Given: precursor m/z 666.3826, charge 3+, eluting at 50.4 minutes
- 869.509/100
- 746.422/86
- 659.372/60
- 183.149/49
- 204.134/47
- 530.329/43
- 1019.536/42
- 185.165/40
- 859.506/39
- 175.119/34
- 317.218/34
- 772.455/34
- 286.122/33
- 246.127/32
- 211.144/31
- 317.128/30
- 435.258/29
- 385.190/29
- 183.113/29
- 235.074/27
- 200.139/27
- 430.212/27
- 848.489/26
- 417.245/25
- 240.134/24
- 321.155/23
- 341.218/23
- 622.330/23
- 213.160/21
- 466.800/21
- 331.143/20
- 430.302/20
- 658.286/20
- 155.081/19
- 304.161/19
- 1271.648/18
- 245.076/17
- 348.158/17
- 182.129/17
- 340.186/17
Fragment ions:
204.13: y2 +GK
317.22: y3 +L
430.30: y4 +L
746.42: y7 +GMQ
859.51: y8 +L
1019.54: y9 +C[Carbamidomethyl]
848.49: b8-NH3
200.14: a2
317.13: int(GMQ)
331.14: int(GIC[Carbamidomethyl])
430.21: int(LGMQ)
Best candidate: QVEKPLLGIC[Carbamidomethyl]LGMQLLGK
Match confidence: 90%
Mods: carbamidomethylation on C10; Molecular formula: C89H157N23O24S2; Precursor error: +2.3 ppm; Bond coverage: 6 of 17; Residues whose order the peaks leave open: Q1-I9, G12-Q14, G17-K18
Probably mixed in: VIQPGMVSADEPLELIER/3 at m/z 666.02, with y1 175.12, b2 213.16, y2 304.16, b3 341.22, y3 417.25, y4 530.33, y5 659.37, y6 772.46, y7 869.51, y11 1271.65

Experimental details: Organism of origin: Aliivibrio salmonicida LFI1238. Sample conditions: strain: LFI1238; medium: minimal medium with 1% beta-chitin as sole carbon source; time: mid-exponential phase. Protein cleavage by trypsin. These are HCD spectra acquired on Q Exactive.